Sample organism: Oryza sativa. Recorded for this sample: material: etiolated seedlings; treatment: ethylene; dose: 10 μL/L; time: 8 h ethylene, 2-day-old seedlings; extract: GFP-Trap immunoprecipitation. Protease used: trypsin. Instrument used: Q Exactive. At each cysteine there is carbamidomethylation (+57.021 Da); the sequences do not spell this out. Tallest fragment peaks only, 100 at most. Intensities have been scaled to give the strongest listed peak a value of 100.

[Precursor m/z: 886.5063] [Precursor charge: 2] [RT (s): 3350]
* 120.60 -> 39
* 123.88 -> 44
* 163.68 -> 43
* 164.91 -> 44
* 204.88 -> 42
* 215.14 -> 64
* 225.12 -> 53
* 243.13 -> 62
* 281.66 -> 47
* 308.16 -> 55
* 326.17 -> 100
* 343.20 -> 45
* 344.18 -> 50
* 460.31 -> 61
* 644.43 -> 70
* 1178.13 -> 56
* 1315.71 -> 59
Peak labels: y4 460.31; y6 644.43; b2 243.13; b3 344.18; b2-18 225.12; b3-18 326.17; a2 215.14; int(TLQ) 343.20
Call: ELTLQEAETIALSILK
Certainty: 90%
Molecular formula: C79H138N18O27
Error: +0.1 ppm
Explained intensity: 54%
Cleavages seen: 4 of 15
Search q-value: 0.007
Protein match: Proteasome subunit alpha type-5 (PAE1, Q9LSU1)
Neutral mass: 1770.998 Da